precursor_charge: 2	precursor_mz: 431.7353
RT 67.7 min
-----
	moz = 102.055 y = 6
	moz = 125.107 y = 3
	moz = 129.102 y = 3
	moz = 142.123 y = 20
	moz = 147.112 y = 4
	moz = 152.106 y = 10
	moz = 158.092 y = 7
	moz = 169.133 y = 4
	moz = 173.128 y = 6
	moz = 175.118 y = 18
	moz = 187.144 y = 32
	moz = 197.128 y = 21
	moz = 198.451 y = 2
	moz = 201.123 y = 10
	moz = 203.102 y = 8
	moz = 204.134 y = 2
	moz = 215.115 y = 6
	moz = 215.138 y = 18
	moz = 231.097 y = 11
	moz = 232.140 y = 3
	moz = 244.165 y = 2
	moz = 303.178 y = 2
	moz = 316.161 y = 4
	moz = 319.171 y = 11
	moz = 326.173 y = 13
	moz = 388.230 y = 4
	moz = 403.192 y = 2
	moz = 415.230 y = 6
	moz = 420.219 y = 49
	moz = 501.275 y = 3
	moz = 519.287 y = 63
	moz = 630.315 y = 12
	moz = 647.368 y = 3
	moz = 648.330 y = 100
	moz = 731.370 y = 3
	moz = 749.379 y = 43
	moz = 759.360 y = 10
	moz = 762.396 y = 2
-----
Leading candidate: LTEVTSGR, probability 99%
Modifications: none
Elemental formula: C35H63N11O14
Precursor error: +0.5 ppm
Intensity explained: 84%
Bonds covered: 7 of 7
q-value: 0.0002
From protein: Tol-Pal system protein TolB (tolB, Q9KR11)
Residues: 300-307
Stretches of unproven order: none
Ions assigned: 102.055 is imm. E; 158.092 is y1-NH3; 173.128 is VT-CO internal; 175.118 is y1; 187.144 is a2; 197.128 is b2-H2O; 201.123 is VT internal; 203.102 is TE-CO internal; 215.115 is y2-NH3; 215.138 is b2; 231.097 is TE internal; 232.140 is y2; 319.171 is y3; 326.173 is b3-H2O; 403.192 is y4-NH3; 420.219 is y4; 501.275 is y5-H2O; 519.287 is y5; 630.315 is y6-H2O; 648.330 is y6; 731.370 is y7-H2O; 749.379 is y7

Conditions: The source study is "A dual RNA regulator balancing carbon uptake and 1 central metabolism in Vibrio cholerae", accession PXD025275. The biological material was derived from Vibrio cholerae O1 biovar El Tor str. N16961. Sample details: material: cell lysate immunoprecipitate; genotype: wild type with SPA-tagged vcdP over-expression plasmid; treatment: anti-FLAG pull-down; medium: LB; time: mid-log phase. Proteins were digested with trypsin. Fragment spectra were generated by HCD and measured on Q Exactive Plus.